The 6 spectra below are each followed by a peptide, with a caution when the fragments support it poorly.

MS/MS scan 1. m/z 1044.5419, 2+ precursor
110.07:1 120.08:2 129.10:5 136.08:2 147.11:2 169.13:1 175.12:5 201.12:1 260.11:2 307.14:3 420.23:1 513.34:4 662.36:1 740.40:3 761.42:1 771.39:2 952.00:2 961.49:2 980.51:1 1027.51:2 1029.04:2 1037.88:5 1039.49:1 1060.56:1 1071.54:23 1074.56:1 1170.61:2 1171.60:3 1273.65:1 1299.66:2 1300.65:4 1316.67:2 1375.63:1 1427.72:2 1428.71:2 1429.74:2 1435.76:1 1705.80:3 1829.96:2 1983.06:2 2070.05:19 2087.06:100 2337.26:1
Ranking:
* SPKDETLQQVAEVELLC(+57.02)K picked at isotope +1, probability 90%
What each peak is:
- y1-H2O+, 129.10
- y1+, 147.11
- y2+, 307.14
- y3+, 420.23
- y5+, 662.36
- y6+, 761.42
- b7+, 771.39
- y16++, 952.00
- y8+, 961.49
- b9+, 1027.51
- y9+, 1060.56
- y10-H2O+, 1170.61
- y10-NH3+, 1171.60
- y11-NH3+, 1299.66
- y11-NH3+ iso1, 1300.65
- y11+, 1316.67
- precursor+, 2087.06

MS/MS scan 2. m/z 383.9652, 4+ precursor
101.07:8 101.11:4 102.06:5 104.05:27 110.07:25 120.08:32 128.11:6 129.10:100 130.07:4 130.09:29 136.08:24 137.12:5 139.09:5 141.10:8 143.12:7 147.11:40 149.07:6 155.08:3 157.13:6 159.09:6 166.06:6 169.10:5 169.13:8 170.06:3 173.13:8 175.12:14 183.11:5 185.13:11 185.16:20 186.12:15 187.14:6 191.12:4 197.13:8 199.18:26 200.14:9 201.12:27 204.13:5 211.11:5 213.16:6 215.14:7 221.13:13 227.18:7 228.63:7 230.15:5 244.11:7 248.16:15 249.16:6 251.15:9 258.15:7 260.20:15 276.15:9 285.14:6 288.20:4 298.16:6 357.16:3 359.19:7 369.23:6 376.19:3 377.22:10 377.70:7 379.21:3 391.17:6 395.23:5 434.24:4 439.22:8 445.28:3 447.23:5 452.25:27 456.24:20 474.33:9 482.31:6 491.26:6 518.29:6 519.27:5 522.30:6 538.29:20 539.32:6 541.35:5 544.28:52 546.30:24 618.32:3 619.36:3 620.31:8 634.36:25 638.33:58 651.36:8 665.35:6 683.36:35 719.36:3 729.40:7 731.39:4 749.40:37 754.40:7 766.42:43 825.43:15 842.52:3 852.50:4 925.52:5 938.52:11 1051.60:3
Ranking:
* DLIHGAPVGKPASNR picked at isotope +1, probability 75%
* another sequence or form, probability 25%
What each peak is:
- Imm-K, 101.11
- Imm-H, 110.07
- y1+, 175.12
- a2+, 201.12
- b2-H2O+, 211.11
- y3+, 376.19
- y4+, 447.23
- y11-H2O++, 518.29
- y5+, 544.28
- y7+, 729.40
- precursor++, 766.42
- y9+, 925.52

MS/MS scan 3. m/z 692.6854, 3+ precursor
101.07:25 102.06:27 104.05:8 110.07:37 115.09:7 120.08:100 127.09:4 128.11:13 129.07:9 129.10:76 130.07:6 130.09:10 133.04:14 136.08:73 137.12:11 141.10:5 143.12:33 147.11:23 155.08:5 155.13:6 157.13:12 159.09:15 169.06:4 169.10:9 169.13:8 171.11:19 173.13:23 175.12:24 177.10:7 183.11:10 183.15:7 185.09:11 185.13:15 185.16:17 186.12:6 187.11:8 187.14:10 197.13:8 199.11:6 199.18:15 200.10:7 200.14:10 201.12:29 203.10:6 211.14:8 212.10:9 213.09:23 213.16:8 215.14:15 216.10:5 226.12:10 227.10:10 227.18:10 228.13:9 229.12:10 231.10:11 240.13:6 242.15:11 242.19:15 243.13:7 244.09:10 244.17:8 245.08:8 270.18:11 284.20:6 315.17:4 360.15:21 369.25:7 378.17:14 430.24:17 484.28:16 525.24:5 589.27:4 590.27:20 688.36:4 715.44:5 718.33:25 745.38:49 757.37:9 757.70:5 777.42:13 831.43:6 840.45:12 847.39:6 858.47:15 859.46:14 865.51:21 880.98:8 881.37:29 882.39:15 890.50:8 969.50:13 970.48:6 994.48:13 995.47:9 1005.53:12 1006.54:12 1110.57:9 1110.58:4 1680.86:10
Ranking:
* (+57.02)-VLVDIQDELLYQC(+57.02)PGTR, probability 70%
* another sequence or form, probability 30%
What each peak is:
- Imm-Q, 101.07
- Imm-E, 102.06
- a1+, 129.10
- Imm-C(cam), 133.04
- Imm-Y, 136.08
- y1+, 175.12
- a2+, 242.19
- b2+, 270.18
- b3+, 369.25
- y4+, 430.24
- b4+, 484.28
- y5+, 590.27
- y6+, 718.33
- b7+, 840.45
- b8+, 969.50
- y8+, 994.48

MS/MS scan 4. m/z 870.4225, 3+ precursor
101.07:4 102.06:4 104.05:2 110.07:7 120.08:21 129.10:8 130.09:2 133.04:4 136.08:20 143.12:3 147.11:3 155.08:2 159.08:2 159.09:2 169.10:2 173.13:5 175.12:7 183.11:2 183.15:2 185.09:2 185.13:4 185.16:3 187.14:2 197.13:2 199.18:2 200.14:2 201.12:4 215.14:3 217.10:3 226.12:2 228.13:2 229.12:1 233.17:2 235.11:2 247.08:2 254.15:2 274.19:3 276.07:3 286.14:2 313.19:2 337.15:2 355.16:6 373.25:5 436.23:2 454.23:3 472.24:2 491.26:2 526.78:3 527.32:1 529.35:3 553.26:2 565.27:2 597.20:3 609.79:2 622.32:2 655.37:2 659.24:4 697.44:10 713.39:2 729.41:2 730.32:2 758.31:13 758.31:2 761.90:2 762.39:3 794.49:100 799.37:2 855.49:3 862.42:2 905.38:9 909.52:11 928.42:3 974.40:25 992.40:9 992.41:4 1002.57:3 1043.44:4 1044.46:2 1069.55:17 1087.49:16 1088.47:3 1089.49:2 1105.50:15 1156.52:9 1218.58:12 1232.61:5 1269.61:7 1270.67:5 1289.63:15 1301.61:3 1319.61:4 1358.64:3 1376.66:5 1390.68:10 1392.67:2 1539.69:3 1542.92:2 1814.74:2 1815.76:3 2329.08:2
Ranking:
* HGGEDYVFSLLTGYC(+57.02)DPPAGVVVR picked at isotope +1, probability 99%
What each peak is:
- Imm-E, 102.06
- Imm-H, 110.07
- Imm-F, 120.08
- Imm-C(cam), 133.04
- Imm-Y, 136.08
- internal TG, 159.08
- internal PA, 169.10
- internal SL-CO, 173.13
- y1+, 175.12
- internal SL-H2O, 183.11
- internal LT-CO, 187.14
- internal LT-H2O, 197.13
- internal SL, 201.12
- internal LT, 215.14
- internal FS-H2O, 217.10
- internal PAG, 226.12
- internal AGV, 228.13
- internal FS, 235.11
- y2+, 274.19
- internal C(+57.02)D, 276.07
- y3+, 373.25
- y5+, 529.35
- b10++, 553.26
- b11++, 609.79
- b6+, 659.24
- y7+, 697.44
- a7+, 730.32
- b7+, 758.31
- y8+, 794.49
- b8+, 905.38
- y9+, 909.52
- b9-H2O+, 974.40
- b9+, 992.41
- y10+, 1069.55
- b10-H2O+, 1087.49
- b10+, 1105.50
- b11+, 1218.58
- y11+, 1232.61
- y12+, 1289.63
- b12-H2O+, 1301.61
- b12+, 1319.61
- b13-H2O+, 1358.64
- b13+, 1376.66
- y13+, 1390.68
- b14+, 1539.69
- b16+, 1814.74

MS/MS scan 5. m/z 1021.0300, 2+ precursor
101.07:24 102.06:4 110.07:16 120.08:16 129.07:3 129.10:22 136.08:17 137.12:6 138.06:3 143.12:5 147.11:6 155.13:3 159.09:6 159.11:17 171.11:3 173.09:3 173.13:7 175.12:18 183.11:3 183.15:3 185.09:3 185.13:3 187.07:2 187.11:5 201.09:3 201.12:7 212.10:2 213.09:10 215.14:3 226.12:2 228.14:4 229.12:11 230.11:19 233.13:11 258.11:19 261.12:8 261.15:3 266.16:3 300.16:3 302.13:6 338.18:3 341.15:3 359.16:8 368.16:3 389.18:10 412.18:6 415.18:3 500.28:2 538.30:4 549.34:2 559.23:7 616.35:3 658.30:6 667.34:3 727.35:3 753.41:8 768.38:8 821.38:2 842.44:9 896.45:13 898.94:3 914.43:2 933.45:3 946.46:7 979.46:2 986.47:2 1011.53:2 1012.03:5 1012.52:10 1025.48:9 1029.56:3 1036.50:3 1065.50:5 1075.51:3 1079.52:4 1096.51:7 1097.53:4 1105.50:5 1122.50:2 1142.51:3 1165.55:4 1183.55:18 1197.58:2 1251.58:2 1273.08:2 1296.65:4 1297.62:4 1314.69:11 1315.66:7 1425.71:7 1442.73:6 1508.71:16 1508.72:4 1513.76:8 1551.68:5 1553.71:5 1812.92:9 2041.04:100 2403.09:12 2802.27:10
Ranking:
* VEEGLAQGEVLYHSFVQK(+8.01), probability 99%
What each peak is:
- Imm-Q, 101.07
- Imm-E, 102.06
- Imm-H, 110.07
- Imm-F, 120.08
- Imm-Y, 136.08
- y1-H2O+, 137.12
- y1+, 155.13
- a2+, 201.12
- b2+, 229.12
- y2-NH3+, 266.16
- internal EGL, 300.16
- b4+, 415.18
- y5+, 616.35
- b7+, 727.35
- y6+, 753.41
- b15-H2O++, 821.38
- y15++, 842.44
- y8-H2O+, 1011.53
- precursor-H2O++, 1012.03
- precursor-NH3++, 1012.52
- y8+, 1029.56
- y11+, 1314.69
- b13+, 1425.71
- y12+, 1442.73
- y13+, 1513.76
- y16+, 1812.92
- precursor+, 2041.04

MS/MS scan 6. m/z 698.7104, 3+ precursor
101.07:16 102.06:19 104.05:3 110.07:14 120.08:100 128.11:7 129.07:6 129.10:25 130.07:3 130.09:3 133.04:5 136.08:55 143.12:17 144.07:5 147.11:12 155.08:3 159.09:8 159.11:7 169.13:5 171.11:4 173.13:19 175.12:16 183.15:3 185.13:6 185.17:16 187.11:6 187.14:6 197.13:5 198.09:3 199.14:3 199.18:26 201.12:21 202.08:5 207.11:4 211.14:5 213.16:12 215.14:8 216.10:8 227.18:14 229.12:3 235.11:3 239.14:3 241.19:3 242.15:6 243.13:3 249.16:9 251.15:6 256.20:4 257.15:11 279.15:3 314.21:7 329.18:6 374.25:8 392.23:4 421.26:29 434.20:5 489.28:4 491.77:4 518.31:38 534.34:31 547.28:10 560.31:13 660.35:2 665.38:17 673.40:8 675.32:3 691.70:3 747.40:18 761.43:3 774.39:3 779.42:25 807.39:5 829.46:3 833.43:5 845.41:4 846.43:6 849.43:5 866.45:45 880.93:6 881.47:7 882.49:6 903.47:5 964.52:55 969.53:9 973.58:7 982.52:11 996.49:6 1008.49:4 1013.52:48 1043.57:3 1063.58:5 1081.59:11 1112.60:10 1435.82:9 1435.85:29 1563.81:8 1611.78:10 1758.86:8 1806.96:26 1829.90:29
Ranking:
* LIH(+57.02)IPSYTVFSNFPVFR, probability 50%
* (+57.02)-LIHIPSYTVFSNFPVFR, probability 15%
* another sequence or form, probability 35%
Positional isomers that this scan does not fully resolve.
What each peak is for the leading candidate:
- Imm-H, 110.07
- Imm-F, 120.08
- Imm-Y, 136.08
- internal PV-CO, 169.13
- internal TV-CO, 173.13
- y1+, 175.12
- internal IP-CO, 183.15
- internal PV, 197.13
- a2+, 199.18
- internal TV, 201.12
- internal SN, 202.08
- internal FS-CO, 207.11
- internal IP, 211.14
- b2+, 227.18
- internal FS, 235.11
- b3+, 421.26
- b8++, 491.77
- y4+, 518.31
- b4+, 534.34
- y5+, 665.38
- y6+, 779.42
- y7-NH3+, 849.43
- y7+, 866.45
- b8-H2O+, 964.52
- y8-NH3+, 996.49
- y8+, 1013.52
- b9-H2O+, 1063.58

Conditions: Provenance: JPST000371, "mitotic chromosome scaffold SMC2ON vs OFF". The sample was sourced from Gallus gallus. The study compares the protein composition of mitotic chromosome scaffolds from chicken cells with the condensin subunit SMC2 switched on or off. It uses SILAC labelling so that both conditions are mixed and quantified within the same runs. Proteins were proteolysed with trypsin. These spectra were measured on LTQ Orbitrap Velos.